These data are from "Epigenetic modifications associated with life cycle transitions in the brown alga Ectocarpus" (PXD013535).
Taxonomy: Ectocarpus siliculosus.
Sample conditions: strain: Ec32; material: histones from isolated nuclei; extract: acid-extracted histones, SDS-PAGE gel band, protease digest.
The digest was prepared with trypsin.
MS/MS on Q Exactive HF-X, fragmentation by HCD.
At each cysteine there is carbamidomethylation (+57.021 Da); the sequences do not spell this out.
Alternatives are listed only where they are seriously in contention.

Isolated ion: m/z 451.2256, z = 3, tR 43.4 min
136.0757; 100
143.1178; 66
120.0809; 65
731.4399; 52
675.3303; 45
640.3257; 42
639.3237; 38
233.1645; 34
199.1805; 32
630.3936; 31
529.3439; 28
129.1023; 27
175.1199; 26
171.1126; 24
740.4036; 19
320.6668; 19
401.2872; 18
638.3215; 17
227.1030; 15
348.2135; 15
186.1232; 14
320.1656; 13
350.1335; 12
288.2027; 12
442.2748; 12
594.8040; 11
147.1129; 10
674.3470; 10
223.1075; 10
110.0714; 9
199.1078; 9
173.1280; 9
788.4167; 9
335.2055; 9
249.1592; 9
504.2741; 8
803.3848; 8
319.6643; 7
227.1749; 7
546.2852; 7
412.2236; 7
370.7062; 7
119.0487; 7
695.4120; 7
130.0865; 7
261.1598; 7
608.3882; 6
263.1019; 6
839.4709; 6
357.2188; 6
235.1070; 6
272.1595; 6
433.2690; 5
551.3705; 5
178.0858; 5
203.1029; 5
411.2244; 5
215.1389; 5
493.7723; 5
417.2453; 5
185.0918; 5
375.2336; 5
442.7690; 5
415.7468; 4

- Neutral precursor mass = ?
  M = (m/z − 1.00728) × 3 = 1350.655 Da.

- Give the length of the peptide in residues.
  It has 11 residues.

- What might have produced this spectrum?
  #1 YSDFVVHEVTR	99%

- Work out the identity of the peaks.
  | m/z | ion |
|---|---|
| 110.0714 | imm(H) |
| 120.0809 | imm(F) |
| 136.0757 | imm(Y) |
| 175.1199 | y1 |
| 223.1075 | a2 |
| 350.1335 | int. SDF |
| 357.2188 | y3-H2O |
| 370.7062 | y6 2+ |
| 375.2336 | y3 |
| 493.7723 | y8 2+ |
| 504.2741 | y4 |
| 594.8040 | y10 2+ |
| 740.4036 | y6 |
| 839.4709 | y7 |
Likely also present: GLTTQIIR (2+), giving b2 171.1126, b3 272.1595, y2 288.2027, y3 401.2872, y4 529.3439, y5 630.3936, y6 731.4399